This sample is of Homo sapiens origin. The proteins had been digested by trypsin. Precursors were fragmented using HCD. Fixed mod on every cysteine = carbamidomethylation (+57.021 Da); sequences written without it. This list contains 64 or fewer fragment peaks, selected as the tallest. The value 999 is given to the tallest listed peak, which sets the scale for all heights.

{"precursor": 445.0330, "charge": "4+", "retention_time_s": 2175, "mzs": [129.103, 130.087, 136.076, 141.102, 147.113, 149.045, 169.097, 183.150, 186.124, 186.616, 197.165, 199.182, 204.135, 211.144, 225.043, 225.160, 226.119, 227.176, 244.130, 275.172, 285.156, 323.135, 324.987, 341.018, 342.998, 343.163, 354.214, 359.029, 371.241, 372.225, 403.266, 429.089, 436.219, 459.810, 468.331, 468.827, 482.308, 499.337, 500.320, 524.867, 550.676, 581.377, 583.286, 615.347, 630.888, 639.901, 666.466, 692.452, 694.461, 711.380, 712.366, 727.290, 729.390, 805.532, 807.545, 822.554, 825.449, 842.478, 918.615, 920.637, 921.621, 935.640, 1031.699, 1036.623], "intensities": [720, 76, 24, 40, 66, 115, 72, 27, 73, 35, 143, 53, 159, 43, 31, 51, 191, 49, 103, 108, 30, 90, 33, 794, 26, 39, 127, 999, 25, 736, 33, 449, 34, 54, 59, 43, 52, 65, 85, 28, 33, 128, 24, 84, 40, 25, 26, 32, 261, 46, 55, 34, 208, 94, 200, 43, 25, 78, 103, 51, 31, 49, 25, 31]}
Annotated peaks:
129.103 y1-18
130.087 y1-17
147.113 y1
186.124 y2-18
186.616 y4^2
204.135 y2
225.160 b2-17
226.119 PAG internal
275.172 y3
343.163 LND internal
354.214 y4-18
371.241 ITR internal
372.225 y4
403.266 b7-17^2
459.810 b8-17^2
482.308 b4-17
499.337 b4
500.320 y5
524.867 b9^2
615.347 y6
630.888 b11-17^2
692.452 b6-17
711.380 y7-18
712.366 y7-17
729.390 y7
805.532 b7-17
822.554 b7
825.449 y8-17
842.478 y8
918.615 b8-17
935.640 b8
1031.699 b9-17
Assignment: KITRPLLLLNDKPAGK
Estimated probability: 0.99
PTMs: none | Molecular formula: C81H145N23O21 | Theoretical neutral mass: 1776.0985 Da | Precursor mass error: +2.4 ppm | Intensity explained: 47% | Backbone bonds with an ion: 10 of 15 | Protein match: Copine-2 (CPNE2, Q96FN4) | Neutral mass: 1776.103 Da